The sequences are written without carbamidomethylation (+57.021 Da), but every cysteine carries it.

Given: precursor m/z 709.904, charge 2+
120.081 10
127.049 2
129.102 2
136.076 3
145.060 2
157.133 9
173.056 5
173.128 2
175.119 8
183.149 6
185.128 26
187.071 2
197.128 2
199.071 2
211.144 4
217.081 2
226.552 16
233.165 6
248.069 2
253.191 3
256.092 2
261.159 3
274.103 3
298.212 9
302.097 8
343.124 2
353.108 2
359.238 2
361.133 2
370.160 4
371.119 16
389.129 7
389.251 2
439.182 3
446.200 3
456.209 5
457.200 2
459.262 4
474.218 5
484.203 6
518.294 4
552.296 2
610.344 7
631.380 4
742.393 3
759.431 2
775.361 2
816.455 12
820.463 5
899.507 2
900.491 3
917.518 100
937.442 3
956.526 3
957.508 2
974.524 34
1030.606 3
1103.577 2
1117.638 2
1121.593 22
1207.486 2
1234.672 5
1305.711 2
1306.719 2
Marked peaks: 175.119 -> y1 +R, 389.251 -> y3 +TI, 518.294 -> y4 +E, 631.380 -> y5 +I, 759.431 -> y6 +Q, 816.455 -> y7 +G, 459.262 -> y8²⁺ +T, 974.524 -> y9 +G, 1121.593 -> y10 +F, 1234.672 -> y11 +L, 1305.711 -> y12 +A, 185.128 -> b2 +IA, 298.212 -> b3 +L, 956.526 -> y9-H2O, 957.508 -> y9-NH3, 1103.577 -> y10-H2O, 552.296 -> y10-H2O²⁺, 157.133 -> a2, 233.165 -> internal-LF-CO, 261.159 -> internal-LF, 120.081 -> imm. F, 1306.719 -> y12 M+1
Matches: {"IALFGTGQIETIR": 0.99}
Modifications: none | Elemental formula: C64H107N17O19 | Monoisotopic mass: 1417.7929 Da | Taxon: Fervidobacterium pennivorans | Observed mass: 1417.793 Da

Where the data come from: Organism(s): Fervidobacterium pennivorans DSM 9078. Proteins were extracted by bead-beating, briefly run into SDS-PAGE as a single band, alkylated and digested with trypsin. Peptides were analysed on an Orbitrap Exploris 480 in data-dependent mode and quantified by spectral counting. Sample details: strain: DSM 9078; genome: CP003260. enzyme=trypsin. The experiment used Orbitrap Exploris 480 as its mass spectrometer.